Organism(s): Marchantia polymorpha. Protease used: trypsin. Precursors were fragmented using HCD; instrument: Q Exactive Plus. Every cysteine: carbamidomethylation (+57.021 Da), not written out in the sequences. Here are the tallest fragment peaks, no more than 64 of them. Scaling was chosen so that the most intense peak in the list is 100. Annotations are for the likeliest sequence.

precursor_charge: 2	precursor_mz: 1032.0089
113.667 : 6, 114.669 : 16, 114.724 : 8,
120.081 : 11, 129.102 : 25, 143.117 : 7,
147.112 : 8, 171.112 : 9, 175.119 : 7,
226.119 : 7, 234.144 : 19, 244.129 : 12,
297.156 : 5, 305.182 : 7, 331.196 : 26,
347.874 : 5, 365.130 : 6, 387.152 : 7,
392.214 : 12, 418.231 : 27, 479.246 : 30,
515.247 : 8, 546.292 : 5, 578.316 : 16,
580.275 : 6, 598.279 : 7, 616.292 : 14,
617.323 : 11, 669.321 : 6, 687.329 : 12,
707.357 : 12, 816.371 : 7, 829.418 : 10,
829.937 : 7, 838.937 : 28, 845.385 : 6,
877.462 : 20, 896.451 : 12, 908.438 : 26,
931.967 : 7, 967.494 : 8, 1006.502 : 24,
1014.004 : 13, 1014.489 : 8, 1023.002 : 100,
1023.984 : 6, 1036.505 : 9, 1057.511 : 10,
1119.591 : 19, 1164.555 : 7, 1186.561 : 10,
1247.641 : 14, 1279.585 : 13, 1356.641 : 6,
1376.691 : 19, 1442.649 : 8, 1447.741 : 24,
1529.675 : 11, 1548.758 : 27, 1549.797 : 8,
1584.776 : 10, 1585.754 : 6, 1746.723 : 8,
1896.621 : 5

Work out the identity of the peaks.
[(147.11, "y1"), (234.14, "y2"), (305.18, "y3"), (392.21, "y4"), (479.25, "y5"), (578.32, "y6"), (707.36, "y7"), (877.46, "y9"), (1006.50, "y10"), (1119.59, "y11"), (1247.64, "y12"), (1376.69, "y13"), (1447.74, "y14"), (1548.76, "y15"), (838.94, "y16++"), (896.45, "y17++"), (931.97, "y18++"), (967.49, "y19++"), (387.15, "b4"), (515.25, "b5"), (616.29, "b6"), (687.33, "b7"), (816.37, "b8"), (1057.51, "b10"), (1186.56, "b11"), (1356.64, "b13"), (1584.78, "b15"), (129.10, "y1-H2O"), (829.94, "y16-H2O++"), (598.28, "b6-H2O"), (669.32, "b7-H2O"), (244.13, "a3"), (1023.00, "p-H2O++"), (143.12, "int GL-CO"), (171.11, "int GL")]

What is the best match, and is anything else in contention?
- EAADKTAEQLEGLEVSSASK (almost certain)

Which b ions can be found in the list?
b4, b5, b6, b7, b8, b10, b11, b13 and b15.

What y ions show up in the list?
y1, y2, y3, y4, y5, y6, y7, y9, y10, y11, y12, y13, y14, y15, y16, y17, y18 and y19.

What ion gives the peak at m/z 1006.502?
m/z 1006.502: y10, the last 10 residues (EGLEVSSASK), charge 1+.

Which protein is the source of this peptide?
Translation machinery-associated protein 22 (AXG93_2369s1040, A0A176W702), residues 58 to 77; number of other genes with the same peptide: 1.